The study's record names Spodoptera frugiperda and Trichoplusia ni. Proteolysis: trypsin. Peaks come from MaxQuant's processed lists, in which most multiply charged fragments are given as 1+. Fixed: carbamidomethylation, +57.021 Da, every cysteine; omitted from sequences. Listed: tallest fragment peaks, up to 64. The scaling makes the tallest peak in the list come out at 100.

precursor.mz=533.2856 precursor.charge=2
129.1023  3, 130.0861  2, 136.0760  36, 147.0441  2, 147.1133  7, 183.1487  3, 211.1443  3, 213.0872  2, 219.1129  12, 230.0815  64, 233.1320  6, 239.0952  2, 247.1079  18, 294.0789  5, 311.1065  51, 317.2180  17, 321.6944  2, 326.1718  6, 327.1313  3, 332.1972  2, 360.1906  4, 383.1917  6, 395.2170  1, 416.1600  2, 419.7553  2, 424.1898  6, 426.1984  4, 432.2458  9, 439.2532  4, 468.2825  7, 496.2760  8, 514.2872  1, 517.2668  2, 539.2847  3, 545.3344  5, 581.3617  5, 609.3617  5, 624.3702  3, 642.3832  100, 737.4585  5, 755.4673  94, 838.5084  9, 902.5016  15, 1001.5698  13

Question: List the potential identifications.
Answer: YM(+15.99)LPLDGLK (confident, 99%)

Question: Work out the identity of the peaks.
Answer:
| m/z | ion |
|---|---|
| 147.11 | y1 |
| 317.22 | y3 |
| 432.25 | y4 |
| 545.33 | y5 |
| 642.38 | y6 |
| 321.69 | y6++ |
| 755.47 | y7 |
| 902.50 | y8 |
| 311.11 | b2 |
| 424.19 | b3 |
| 129.10 | y1-H2O |
| 130.09 | y1-NH3 |
| 624.37 | y6-H2O |
| 737.46 | y7-H2O |
| 838.51 | y8-CH4SO |
| 247.11 | b2-CH4SO |
| 360.19 | b3-CH4SO |
| 183.15 | int. LP-CO |
| 211.14 | int. LP |
| 326.17 | int. PLD |
| 383.19 | int. PLDG |
| 439.25 | int. LPLD |
| 496.28 | int. PLDGL |
| 136.08 | imm Y |

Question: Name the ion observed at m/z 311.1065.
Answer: m/z 311.1065 is identified as b2, representing the first 2 residues (YM), charge 1+.